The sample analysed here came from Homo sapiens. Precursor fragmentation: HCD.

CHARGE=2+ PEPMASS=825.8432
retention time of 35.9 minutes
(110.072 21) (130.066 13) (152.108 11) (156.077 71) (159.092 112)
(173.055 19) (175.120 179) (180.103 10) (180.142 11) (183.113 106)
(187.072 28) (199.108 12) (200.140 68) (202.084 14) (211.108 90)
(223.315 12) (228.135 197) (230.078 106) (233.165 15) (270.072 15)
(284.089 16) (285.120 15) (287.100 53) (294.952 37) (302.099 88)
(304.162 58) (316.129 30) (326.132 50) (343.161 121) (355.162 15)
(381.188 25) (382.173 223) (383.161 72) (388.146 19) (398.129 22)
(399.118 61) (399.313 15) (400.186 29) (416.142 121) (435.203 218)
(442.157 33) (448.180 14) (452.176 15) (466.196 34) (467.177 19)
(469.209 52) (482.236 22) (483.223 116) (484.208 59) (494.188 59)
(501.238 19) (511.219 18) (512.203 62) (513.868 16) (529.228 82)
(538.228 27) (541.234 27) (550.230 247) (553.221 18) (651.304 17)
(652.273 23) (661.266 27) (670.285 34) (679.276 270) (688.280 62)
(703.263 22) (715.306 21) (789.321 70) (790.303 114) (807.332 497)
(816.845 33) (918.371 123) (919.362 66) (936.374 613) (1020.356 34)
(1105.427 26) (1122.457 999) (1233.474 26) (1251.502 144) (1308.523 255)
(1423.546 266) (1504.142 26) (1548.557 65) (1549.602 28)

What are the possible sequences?
LNDGEWEQEDMER - very high

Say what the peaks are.
imm. W 159.092, DG internal 173.055, y1 175.120, GE internal 187.072, a2 200.140, ND-CO internal 202.084, b2-NH3 211.108, b2 228.135, ND internal 230.078, DGE-H2O internal 284.089, NDG internal 287.100, DGE internal 302.099, y2 304.162, EW internal 316.129, b3-NH3 326.132, b3 343.161, b4-H2O 382.173, b4-NH3 383.161, b4 400.186, NDGE internal 416.142, y3 435.203, b5-H2O 511.219, b5-NH3 512.203, b5 529.228, y4 550.230, y8-NH3++ 553.221, y5-H2O 661.266, y5 679.276, b6 715.306, y6-H2O 789.321, y6-NH3 790.303, y6 807.332, precursor-H2O++ 816.845, y7-H2O 918.371, y7 936.374, y8-NH3 1105.427, y8 1122.457, y9 1251.502, y10 1308.523, y11 1423.546

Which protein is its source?
Rho guanine nucleotide exchange factor 35 (ARHGEF35, A5YM69), residues 300 to 312 (not unique: other genes encoding it, 1).

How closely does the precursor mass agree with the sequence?
The calculated m/z comes out at 825.8387, for an error of +5.5 ppm.

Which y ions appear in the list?
y1, y2, y3, y4, y5, y6, y7, y8, y9, y10 and y11.